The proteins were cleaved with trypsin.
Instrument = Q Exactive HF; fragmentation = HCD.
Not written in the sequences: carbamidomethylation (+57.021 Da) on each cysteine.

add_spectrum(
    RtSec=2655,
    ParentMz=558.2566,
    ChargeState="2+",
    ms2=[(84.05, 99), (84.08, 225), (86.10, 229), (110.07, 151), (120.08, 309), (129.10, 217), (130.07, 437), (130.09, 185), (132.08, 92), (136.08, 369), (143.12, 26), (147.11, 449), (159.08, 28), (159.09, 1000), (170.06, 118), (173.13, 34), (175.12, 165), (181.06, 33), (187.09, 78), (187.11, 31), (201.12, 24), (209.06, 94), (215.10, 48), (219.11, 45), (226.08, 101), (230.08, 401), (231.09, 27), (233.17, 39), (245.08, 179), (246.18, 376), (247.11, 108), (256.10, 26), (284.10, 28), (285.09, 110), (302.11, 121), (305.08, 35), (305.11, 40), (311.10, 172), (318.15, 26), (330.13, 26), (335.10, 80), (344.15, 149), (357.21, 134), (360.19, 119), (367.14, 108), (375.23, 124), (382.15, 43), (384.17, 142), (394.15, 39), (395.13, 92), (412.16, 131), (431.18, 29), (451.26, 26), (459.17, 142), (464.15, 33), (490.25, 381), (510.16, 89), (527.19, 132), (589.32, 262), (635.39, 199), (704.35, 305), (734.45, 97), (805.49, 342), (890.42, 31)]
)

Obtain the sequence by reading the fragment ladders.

For precursor m/z 558.2566 and charge 2+: neutral mass 1114.499 Da.

y series (read from the C-terminus; start 19.018, water plus a proton):
y1 147.11: +128.09 = K
y2 246.18: +99.07 = V
y3 375.23: +129.05 = E
y4 490.25: +115.02 = D
y5 589.32: +99.07 = V
y6 704.35: +115.03 = D
y7 890.42: +186.07 = W
Last y ion to whole peptide (MH+): 225.09 = a stretch of undetermined residues

b ions: N-terminus first, starting mass one proton (1.007):
b? 226.08: +225.07 = a stretch of undetermined residues
b? 412.16: +186.08 = W
b? 527.19: +115.03 = D

Reading, N- to C-terminus: <gap 225.07>WDVDEVK (unresolved stretches are given as masses).

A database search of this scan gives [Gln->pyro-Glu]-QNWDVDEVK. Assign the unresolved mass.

Gap 225.07 -> [Gln->pyro-Glu]-QN (225.075)
Calculated mass 1114.493 Da; observed 1114.499 Da.

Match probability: 0.99
Assigned peaks:
84.05 a1
84.08 immonium K-NH3
129.10 y1-H2O
130.09 y1-NH3
147.11 y1
159.09 immonium W
187.11 int(DV-CO)
209.06 b2-NH3
215.10 int(DV)
226.08 b2
245.08 int(DE)
246.18 y2
302.11 int(WD)
330.13 int(DVD)
344.15 int(VDE)
357.21 y3-H2O
375.23 y3
384.17 a3
394.15 b3-H2O
395.13 b3-NH3
412.16 b3
459.17 int(DVDE)
490.25 y4
510.16 b4-NH3
527.19 b4
589.32 y5
704.35 y6
890.42 y7
Likely interfering peptide: YM[Oxidation]AVALLYR (2+, m/z 558.30): y1 175.12, b2 311.10, b3 382.15, y5 635.39, y6 734.45, y7 805.49